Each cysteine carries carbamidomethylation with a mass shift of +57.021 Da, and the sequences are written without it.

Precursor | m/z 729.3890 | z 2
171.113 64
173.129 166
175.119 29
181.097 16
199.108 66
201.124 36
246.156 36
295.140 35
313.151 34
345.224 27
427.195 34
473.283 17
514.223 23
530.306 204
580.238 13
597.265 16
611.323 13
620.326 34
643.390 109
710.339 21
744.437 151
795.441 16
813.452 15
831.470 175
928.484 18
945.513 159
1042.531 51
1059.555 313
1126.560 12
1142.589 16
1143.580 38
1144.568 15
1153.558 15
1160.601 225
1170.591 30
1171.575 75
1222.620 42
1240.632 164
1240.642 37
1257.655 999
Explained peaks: 175.119 y1 +R | 246.156 y2 +A | 345.224 y3 +V | 473.283 y4 +Q | 530.306 y5 +G | 643.390 y6 +I | 744.437 y7 +T | 831.470 y8 +S | 945.513 y9 +N | 1059.555 y10 +N | 1160.601 y11 +T | 1257.655 y12 +P | 201.124 b2 +TV | 813.452 y8-H2O | 1042.531 y10-NH3 | 1142.589 y11-H2O | 1143.580 y11-NH3 | 1240.632 y12-NH3 | 620.326 y12-H2O(2+) | 173.129 a2 | 171.113 int IG | 181.097 int PT-H2O | 199.108 int PT | 295.140 int PTN-H2O | 313.151 int PTN | 427.195 int PTNN | 514.223 int PTNNS
What it could be:
1) TVPTNNSTIGQVAR (confident)
PTMs: none | Molecular formula: C60H104N20O22 | Mass error: +0.0 ppm | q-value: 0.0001

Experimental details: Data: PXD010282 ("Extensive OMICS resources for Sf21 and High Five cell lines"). Organisms in this study: Spodoptera frugiperda and Trichoplusia ni. Digested with trypsin. Where isotope peaks gave a fragment's charge, it was converted to its singly charged m/z.